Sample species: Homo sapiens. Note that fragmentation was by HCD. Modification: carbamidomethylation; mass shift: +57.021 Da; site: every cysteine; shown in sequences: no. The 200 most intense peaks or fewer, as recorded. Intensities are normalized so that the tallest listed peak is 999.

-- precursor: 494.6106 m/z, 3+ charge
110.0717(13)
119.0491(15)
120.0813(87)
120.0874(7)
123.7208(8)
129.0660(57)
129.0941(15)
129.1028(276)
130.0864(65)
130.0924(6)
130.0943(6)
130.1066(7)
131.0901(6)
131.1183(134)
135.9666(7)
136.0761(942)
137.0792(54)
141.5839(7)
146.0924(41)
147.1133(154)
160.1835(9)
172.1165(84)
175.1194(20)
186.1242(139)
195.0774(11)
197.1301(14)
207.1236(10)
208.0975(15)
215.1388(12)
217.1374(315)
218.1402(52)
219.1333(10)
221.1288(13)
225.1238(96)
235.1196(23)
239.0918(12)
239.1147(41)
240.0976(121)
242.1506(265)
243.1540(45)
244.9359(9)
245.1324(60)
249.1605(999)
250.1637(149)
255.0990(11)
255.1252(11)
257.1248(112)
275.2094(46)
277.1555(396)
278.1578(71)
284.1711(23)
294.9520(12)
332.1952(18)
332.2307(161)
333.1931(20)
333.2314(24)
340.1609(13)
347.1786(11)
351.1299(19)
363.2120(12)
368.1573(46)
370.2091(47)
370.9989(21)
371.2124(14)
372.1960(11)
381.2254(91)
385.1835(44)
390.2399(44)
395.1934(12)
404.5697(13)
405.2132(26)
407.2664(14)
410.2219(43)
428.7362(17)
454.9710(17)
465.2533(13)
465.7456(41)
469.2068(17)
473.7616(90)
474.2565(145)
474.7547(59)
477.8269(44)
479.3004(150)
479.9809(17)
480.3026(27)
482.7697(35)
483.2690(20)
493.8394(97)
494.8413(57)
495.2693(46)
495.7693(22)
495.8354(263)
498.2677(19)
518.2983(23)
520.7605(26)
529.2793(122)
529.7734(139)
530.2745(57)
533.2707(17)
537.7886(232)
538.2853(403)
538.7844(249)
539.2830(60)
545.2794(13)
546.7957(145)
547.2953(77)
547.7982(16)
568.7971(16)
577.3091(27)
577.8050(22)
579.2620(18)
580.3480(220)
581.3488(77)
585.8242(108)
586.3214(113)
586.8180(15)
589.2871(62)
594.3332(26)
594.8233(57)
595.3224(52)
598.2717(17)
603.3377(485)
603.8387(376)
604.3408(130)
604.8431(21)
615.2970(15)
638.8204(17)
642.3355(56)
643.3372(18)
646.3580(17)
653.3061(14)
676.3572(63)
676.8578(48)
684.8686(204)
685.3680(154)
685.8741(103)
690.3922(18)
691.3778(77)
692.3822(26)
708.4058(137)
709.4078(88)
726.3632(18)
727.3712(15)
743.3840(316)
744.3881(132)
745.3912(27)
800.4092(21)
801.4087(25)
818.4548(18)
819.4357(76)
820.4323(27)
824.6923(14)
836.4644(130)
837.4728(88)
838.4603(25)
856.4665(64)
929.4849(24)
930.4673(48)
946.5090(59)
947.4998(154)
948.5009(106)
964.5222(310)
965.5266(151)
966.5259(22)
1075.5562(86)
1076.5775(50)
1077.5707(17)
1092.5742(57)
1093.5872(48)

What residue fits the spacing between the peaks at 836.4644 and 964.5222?
The residue mass of glutamine (Q) is 128.0586, which matches the gap of 128.0578.

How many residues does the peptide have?
Residue count: 12.

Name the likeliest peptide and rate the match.
LYLQQQQTFGKK - 99%

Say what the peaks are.
- 120.08: immonium F
- 129.10: y_1-H2O+
- 130.09: y_1-NH3+
- 136.08: immonium Y
- 137.08: immonium Y M+1
- 147.11: y_1+
- 186.12: internal GK
- 242.15: internal LQ
- 243.15: internal LQ M+1
- 249.16: a_2+
- 250.16: a_2+ M+1
- 257.12: internal QQ
- 275.21: y_2+
- 277.16: b_2+
- 278.16: b_2+ M+1
- 332.23: y_3+
- 333.19: internal FGK
- 333.23: y_3+ M+1
- 370.21: internal LQQ
- 371.21: internal LQQ M+1
- 385.18: internal QQQ
- 390.24: b_3+
- 405.21: internal YLQ
- 410.22: y_7-NH3++
- 473.76: y_8-H2O++
- 474.26: y_8-NH3++
- 474.75: y_8-NH3++ M+1
- 479.30: y_4+
- 480.30: y_4+ M+1
- 482.77: y_8++
- 483.27: y_8++ M+1
- 498.27: internal LQQQ
- 518.30: b_4+
- 533.27: internal YLQQ
- 537.79: y_9-H2O++
- 538.29: y_9-NH3++
- 538.78: y_9-NH3++ M+1
- 539.28: y_9-NH3++ M+2
- 546.80: y_9++
- 547.30: y_9++ M+1
- 547.80: y_9++ M+2
- 580.35: y_5+
- 581.35: y_5+ M+1
- 594.33: y_10-H2O++
- 594.82: y_10-NH3++
- 595.32: y_10-NH3++ M+1
- 603.34: y_10++
- 603.84: y_10++ M+1
- 604.34: y_10++ M+2
- 604.84: y_10++ M+3
- 646.36: b_5+
- 676.36: y_11-NH3++
- 676.86: y_11-NH3++ M+1
- 684.87: y_11++
- 685.37: y_11++ M+1
- 685.87: y_11++ M+2
- 690.39: y_6-H2O+
- 691.38: y_6-NH3+
- 692.38: y_6-NH3+ M+1
- 708.41: y_6+
- 709.41: y_6+ M+1
- 818.45: y_7-H2O+
- 819.44: y_7-NH3+
- 820.43: y_7-NH3+ M+1
- 836.46: y_7+
- 837.47: y_7+ M+1
- 946.51: y_8-H2O+
- 947.50: y_8-NH3+
- 948.50: y_8-NH3+ M+1
- 964.52: y_8+
- 965.53: y_8+ M+1
- 966.53: y_8+ M+2
- 1075.56: y_9-NH3+
- 1092.57: y_9+
- 1093.59: y_9+ M+1

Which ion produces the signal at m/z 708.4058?
The signal at m/z 708.4058 is annotated y_6+: the last 6 residues (QTFGKK), charge 1+.